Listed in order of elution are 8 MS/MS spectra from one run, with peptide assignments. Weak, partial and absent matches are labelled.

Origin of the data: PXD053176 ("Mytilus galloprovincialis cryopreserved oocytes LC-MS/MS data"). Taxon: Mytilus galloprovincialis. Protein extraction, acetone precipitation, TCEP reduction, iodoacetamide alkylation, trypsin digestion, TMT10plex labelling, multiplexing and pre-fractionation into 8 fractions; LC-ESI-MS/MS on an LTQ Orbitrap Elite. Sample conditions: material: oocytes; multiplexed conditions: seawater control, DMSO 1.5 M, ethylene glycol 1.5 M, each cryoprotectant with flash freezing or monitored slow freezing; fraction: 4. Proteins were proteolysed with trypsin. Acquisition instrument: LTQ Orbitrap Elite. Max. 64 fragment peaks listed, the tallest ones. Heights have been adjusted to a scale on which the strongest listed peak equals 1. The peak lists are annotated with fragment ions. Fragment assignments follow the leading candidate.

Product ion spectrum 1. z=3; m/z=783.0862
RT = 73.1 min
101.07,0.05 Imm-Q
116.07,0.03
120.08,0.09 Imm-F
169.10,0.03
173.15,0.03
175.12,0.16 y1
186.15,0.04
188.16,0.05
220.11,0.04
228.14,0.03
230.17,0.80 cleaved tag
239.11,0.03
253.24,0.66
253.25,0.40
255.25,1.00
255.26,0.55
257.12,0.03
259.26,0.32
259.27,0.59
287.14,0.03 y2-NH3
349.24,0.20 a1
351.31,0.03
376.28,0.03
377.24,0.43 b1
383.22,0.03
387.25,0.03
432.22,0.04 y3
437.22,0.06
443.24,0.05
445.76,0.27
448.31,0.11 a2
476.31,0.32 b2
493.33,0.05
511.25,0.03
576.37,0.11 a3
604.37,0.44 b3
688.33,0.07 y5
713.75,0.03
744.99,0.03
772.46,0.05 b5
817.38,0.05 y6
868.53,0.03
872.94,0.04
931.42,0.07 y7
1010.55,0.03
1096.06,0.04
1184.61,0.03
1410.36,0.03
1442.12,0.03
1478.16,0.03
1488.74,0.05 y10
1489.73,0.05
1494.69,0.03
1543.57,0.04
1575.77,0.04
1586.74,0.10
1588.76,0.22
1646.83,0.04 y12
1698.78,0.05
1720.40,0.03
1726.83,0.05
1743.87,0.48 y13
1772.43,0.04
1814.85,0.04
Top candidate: (+229.16)-FVQPASAEK(+229.16)NEQQQER (prob. 99%)
PTMs: a TMT 6/10/11-plex tag on the N-terminus and a TMT 6/10/11-plex tag on K9 | Bond coverage: 11 of 15 | Neutral mass: 2346.237 Da | Order not fixed by the main ion series: A7-K9, Q14-E15

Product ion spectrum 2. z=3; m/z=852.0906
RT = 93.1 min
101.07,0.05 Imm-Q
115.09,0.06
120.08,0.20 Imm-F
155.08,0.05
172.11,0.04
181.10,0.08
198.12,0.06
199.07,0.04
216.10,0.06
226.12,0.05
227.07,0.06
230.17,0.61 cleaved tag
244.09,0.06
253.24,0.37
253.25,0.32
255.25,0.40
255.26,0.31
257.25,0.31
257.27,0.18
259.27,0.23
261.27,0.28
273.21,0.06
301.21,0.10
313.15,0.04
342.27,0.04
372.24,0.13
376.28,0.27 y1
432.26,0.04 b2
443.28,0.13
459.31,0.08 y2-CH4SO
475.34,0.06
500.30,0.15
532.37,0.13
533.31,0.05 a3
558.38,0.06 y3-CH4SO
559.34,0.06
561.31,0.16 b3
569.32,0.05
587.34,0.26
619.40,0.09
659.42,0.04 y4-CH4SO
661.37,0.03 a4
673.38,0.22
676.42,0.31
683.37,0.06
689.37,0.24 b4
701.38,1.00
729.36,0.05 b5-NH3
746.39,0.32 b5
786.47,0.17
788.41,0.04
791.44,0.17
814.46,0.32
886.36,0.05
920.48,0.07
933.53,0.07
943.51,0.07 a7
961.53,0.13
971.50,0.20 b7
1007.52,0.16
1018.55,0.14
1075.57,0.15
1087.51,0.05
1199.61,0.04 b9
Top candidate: (+229.16)-TTEQGPQIDQDQFNTVM(+15.99)K(+229.16) (prob. 55%)
Neutral mass: 2553.250 Da

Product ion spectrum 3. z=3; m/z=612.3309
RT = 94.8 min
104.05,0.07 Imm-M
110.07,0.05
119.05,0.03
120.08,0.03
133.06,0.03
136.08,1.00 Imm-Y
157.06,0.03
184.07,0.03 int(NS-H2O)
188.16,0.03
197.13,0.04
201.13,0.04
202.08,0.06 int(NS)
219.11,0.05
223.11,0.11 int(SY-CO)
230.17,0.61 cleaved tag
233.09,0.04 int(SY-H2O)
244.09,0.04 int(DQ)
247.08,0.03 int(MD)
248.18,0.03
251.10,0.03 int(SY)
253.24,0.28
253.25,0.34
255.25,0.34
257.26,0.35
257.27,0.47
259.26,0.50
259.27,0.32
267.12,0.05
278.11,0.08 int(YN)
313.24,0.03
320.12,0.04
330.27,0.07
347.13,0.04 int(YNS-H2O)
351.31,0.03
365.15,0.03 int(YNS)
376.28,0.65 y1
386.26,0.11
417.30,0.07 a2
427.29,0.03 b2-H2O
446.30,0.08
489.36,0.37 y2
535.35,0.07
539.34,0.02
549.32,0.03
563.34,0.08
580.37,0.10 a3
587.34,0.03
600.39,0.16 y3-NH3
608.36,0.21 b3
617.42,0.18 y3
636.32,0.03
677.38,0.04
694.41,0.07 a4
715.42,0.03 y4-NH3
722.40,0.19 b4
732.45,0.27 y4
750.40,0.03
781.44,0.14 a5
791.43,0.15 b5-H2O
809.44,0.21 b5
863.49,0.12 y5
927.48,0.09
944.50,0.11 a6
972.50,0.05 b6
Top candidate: SK(+229.16)YNSYMDQLK(+229.16) (prob. 99%)
PTMs: a TMT 6/10/11-plex tag on K2 and a TMT 6/10/11-plex tag on K11 | Bond coverage: 8 of 10 | Neutral mass: 1833.971 Da | Order not fixed by the main ion series: S1-Y3

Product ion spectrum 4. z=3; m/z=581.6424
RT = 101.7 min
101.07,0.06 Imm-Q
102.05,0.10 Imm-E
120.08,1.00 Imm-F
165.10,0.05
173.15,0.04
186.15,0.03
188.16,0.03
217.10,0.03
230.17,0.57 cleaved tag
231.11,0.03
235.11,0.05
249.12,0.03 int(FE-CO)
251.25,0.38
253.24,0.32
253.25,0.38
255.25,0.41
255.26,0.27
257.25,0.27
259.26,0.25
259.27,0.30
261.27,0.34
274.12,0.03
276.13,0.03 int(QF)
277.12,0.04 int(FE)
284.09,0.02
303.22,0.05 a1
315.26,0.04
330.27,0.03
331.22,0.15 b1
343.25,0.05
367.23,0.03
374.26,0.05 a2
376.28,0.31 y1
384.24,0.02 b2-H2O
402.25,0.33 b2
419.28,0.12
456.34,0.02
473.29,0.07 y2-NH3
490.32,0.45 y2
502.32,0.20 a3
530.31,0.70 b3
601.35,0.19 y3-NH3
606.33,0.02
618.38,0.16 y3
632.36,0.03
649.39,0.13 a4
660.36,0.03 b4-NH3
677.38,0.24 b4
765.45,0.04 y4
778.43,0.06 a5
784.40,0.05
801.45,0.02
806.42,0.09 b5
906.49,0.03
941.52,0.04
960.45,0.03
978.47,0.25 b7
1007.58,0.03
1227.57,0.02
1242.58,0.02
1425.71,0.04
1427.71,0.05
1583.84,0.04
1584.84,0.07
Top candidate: (+229.16)-TAQFEGDFQNK(+229.16) (prob. 75%)
Neutral mass: 1741.905 Da

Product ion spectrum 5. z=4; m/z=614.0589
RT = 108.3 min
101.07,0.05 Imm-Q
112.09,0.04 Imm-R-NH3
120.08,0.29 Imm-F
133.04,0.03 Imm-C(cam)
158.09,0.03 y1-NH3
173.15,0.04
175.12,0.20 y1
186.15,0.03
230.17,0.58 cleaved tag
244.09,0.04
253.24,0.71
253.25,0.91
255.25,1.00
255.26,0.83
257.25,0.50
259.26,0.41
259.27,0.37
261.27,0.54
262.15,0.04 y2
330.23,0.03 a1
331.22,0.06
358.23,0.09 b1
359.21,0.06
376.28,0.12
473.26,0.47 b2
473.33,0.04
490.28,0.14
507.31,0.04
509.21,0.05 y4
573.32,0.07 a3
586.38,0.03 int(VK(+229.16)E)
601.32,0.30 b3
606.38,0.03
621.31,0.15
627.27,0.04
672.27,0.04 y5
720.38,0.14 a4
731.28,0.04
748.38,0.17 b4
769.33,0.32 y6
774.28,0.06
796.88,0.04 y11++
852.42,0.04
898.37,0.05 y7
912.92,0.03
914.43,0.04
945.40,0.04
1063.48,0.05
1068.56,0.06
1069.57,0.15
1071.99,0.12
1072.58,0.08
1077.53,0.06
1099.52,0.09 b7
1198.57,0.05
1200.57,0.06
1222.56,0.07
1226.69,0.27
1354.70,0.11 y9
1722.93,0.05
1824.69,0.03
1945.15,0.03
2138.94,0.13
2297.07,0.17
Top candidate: (+229.16)-QDQFITDVK(+229.16)EPYSC(+57.02)SR, carrying a sodium ion in place of a proton (+21.982 Da) at an undetermined site (prob. 90%)
Neutral mass: 2452.206 Da

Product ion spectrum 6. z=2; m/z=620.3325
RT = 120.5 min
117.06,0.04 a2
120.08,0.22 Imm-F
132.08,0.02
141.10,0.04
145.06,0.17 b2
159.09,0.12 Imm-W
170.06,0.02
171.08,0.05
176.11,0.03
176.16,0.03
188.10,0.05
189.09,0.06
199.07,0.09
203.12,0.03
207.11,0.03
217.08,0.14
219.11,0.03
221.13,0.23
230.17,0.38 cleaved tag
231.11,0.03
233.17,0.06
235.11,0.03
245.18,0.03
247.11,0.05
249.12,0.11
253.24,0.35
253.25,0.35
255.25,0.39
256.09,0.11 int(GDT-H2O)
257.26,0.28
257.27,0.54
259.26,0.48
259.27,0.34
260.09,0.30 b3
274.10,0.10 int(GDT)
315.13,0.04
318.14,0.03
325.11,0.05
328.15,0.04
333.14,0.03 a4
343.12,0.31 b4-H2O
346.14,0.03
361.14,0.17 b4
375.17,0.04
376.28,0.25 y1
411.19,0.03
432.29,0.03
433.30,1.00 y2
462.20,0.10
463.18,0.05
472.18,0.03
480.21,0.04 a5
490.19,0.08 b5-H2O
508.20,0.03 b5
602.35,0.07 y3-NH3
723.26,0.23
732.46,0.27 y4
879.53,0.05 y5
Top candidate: SGDTFLWGK(+229.16) (prob. 99%)
PTMs: a TMT 6/10/11-plex tag on K9 | Bond coverage: 6 of 8 | Neutral mass: 1238.650 Da | Order not fixed by the main ion series: S1-G2, L6-W7

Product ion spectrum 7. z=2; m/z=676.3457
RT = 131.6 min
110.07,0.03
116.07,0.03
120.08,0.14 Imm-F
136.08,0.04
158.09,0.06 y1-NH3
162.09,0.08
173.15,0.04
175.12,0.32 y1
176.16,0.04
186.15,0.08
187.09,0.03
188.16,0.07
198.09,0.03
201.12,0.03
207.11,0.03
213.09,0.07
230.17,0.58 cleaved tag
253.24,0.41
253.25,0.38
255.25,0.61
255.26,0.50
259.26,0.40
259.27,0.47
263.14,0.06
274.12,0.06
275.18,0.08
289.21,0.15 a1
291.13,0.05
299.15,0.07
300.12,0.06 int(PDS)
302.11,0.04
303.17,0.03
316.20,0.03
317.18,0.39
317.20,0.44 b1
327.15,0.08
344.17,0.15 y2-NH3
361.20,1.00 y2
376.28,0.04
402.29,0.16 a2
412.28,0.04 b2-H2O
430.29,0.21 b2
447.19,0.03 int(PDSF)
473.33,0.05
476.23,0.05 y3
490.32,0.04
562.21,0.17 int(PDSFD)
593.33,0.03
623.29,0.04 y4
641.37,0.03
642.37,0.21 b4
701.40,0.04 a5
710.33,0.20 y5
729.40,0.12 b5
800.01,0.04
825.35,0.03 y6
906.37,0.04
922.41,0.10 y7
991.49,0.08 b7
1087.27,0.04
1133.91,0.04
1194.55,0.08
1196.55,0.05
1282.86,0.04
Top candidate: (+229.16)-SLPDSFDWR (prob. 99%)
PTMs: a TMT 6/10/11-plex tag on the N-terminus | Bond coverage: 8 of 8 | Neutral mass: 1350.677 Da | Order not fixed by the main ion series: none

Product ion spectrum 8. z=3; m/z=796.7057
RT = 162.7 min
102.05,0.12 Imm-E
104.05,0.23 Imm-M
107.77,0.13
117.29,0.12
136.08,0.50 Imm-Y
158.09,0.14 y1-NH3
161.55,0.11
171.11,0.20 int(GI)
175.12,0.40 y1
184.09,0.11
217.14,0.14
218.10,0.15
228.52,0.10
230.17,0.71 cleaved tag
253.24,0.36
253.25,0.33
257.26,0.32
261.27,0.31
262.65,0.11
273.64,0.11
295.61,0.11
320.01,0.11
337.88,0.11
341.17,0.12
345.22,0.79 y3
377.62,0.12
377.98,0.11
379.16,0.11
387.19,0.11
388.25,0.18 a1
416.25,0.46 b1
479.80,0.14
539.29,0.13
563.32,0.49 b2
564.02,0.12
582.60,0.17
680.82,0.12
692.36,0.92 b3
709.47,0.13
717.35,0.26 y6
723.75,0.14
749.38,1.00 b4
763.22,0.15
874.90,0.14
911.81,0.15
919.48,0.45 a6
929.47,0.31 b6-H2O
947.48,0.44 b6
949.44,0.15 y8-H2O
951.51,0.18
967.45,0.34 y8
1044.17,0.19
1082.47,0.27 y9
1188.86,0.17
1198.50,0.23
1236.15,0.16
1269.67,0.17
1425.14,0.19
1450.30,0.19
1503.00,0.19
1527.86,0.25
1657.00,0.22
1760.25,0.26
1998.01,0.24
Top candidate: (+229.16)-WFEGPTMIDDSYEQN(+0.98)GIR (prob. 99%)
PTMs: a TMT 6/10/11-plex tag on the N-terminus and deamidation on N15 | Bond coverage: 10 of 17 | Neutral mass: 2387.095 Da | Order not fixed by the main ion series: P5-T6, M7-D9, S11-Y12, E13-N15, G16-I17